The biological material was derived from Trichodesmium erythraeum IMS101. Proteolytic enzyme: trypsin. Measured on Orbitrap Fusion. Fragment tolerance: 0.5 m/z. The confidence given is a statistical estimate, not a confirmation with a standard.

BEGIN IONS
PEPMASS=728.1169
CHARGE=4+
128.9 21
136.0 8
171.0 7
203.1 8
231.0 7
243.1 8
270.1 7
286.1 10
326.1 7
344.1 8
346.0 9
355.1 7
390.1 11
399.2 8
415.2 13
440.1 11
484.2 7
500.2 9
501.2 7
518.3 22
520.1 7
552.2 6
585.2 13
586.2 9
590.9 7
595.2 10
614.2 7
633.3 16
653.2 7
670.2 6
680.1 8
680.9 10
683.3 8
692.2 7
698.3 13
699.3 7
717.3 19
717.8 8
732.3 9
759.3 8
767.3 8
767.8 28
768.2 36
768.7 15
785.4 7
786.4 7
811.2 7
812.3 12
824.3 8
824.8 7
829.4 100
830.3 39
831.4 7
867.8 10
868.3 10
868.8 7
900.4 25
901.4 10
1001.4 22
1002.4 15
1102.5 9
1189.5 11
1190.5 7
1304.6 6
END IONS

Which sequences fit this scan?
{"IKIETLSTDSSSLTEDSTTAPVDKNEK": "confident"}

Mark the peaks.
243.1 [b4^2+]; 355.1 [b3]; 390.1 [y3]; 415.2 [y7^2+]; 484.2 [b4]; 500.2 [y4-H2O]; 518.3 [y4]; 585.2 [b5]; 595.2 [y11^2+]; 633.3 [y5]; 698.3 [b6]; 699.3 [b6 iso1]; 717.3 [y13^2+]; 732.3 [y6]; 767.3 [b7-H2O]; 768.2 [y14^2+]; 785.4 [b7]; 812.3 [y7-NH3]; 824.3 [y15^2+]; 829.4 [y7]; 830.3 [y7 iso1]; 868.3 [y16^2+]; 900.4 [y8]; 901.4 [y8 iso1]; 1001.4 [y9 or b9]; 1102.5 [y10]; 1189.5 [y11]; 1190.5 [y11 iso1]; 1304.6 [y12]

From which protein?
DUF3086 domain-containing protein (Tery_3051, Q10ZX5), residues 40 to 66.